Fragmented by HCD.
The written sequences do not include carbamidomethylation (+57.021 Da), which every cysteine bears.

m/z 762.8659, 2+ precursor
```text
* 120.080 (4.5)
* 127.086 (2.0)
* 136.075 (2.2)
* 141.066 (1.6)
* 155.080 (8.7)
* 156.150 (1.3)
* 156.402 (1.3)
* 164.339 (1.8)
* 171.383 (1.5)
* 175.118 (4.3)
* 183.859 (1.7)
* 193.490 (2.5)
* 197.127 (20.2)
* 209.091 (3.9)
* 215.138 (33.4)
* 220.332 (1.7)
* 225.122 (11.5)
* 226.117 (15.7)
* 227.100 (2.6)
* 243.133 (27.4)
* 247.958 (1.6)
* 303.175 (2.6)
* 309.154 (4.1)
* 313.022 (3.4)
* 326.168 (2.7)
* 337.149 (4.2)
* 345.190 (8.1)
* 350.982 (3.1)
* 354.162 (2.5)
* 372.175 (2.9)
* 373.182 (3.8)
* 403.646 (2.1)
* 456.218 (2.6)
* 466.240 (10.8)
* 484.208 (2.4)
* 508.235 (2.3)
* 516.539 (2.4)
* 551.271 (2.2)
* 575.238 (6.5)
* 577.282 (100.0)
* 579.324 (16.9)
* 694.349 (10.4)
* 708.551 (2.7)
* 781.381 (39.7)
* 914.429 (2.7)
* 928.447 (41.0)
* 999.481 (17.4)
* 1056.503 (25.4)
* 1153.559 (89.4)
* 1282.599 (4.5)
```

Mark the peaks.
175.118 y_1 +R
303.175 y_2 +Q
466.240 y_3 +Y
579.324 y_4 +L
694.349 y_5 +D
781.381 y_6 +S
928.447 y_7 +F
999.481 y_8 +A
1056.503 y_9 +G
1153.559 y_10 +P
577.282 y_10 2+
1282.599 y_11 +E
243.133 b_2 +EL
372.175 b_3 +E
456.218 y_7-NH3 2+
225.122 b_2-H2O
354.162 b_3-H2O
508.235 b_5-H2O
215.138 a_2
127.086 internal PG-CO
155.080 internal PG
209.091 internal EP-H2O
226.117 internal PGA
227.100 internal EP
373.182 internal PGAF
120.080 F immonium
136.075 Y immonium

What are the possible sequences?
ELEPGAFSDLYQR (99%)

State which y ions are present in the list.
y1, y2, y3, y4, y5, y6, y7, y8, y9, y10 and y11.

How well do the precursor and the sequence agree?
Error in ppm: -5.5 (calculated m/z 762.8701).

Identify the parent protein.
E3 ubiquitin-protein ligase PHF7 (PHF7, Q9BWX1), residues 232 to 244.

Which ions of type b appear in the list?
b2 and b3.